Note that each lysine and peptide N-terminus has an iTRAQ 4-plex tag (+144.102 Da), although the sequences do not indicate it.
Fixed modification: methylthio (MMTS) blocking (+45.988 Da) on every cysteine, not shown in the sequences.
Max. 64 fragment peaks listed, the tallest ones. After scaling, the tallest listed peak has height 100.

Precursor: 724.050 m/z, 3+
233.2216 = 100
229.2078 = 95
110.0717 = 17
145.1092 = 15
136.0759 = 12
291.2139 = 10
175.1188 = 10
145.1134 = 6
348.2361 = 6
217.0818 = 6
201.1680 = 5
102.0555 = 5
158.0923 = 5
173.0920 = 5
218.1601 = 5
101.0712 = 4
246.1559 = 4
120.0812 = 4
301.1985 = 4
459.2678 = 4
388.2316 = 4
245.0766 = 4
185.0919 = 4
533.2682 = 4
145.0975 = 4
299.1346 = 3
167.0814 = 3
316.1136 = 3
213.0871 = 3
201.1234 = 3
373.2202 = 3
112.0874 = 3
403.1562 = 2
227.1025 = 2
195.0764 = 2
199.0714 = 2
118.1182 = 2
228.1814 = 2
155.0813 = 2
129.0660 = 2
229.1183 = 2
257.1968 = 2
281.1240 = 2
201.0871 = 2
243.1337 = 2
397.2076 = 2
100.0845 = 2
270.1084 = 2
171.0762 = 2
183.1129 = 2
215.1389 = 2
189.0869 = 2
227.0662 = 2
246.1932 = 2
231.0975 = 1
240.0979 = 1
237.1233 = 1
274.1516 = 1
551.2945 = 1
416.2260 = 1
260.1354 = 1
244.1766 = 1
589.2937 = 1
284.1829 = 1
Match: TATDEAYKDPSNLQGK
Estimated confidence: 90%
Next best: nothing close
Modifications: only the fixed ones
Elemental formula: C85[13C]9H152N23[15N]3O32
Share of listed intensity explained: 16%
From protein: Spectrin alpha chain, non-erythrocytic 1 (Sptan1, P16546)
Precursor neutral mass: 2169.128 Da
Interpreted peaks: 291.2139 y1; 348.2361 y2; 246.1559 b1; 533.2682 b4; 459.2678 y3-NH3; 218.1601 a1; 101.0712 Q immonium; 102.0555 E immonium; 136.0759 Y immonium; 145.1092 intact tag

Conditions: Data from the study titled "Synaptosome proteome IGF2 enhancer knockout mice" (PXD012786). organism=Mus musculus. Sample details: strain: 129S1 background; material: striatal synaptosomes; itraq channels: wild type and Igf2 enhancer knockout striatum pools. Digested with trypsin. Which instrument? Q Exactive.